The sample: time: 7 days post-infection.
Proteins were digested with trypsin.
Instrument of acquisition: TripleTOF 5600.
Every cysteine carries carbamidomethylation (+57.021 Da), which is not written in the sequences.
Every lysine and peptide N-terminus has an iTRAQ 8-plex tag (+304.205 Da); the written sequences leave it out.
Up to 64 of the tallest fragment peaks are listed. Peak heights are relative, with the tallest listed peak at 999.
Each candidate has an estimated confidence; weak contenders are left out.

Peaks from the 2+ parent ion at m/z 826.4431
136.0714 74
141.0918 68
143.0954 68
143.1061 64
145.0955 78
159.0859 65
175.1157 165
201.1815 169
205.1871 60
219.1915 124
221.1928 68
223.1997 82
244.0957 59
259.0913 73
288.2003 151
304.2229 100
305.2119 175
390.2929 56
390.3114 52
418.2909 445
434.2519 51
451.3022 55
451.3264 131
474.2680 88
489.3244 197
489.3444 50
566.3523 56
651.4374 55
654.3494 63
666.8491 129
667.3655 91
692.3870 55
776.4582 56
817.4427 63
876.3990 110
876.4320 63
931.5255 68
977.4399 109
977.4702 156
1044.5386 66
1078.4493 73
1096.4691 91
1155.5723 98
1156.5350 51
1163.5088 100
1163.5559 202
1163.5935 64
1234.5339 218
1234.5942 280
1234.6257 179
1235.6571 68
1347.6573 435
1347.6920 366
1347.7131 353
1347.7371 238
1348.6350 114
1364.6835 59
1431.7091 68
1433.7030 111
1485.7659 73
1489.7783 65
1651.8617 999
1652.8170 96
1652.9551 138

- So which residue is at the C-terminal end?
  Arginine (R)

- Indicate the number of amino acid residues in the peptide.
  Residues: 11.

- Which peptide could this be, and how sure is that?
  LAWTICEGELR
Certainty: 99%

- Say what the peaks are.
  175.1157 = y1 | 288.2003 = y2 | 305.2119 = cleaved tag | 418.2909 = b1 | 474.2680 = y4 | 489.3244 = b2 | 776.4582 = b4 | 817.4427 = prec-H2O^2+ | 876.4320 = y7 | 977.4702 = y8 | 1163.5559 = y9 | 1234.5942 = y10 | 1235.6571 = b8 | 1364.6835 = b9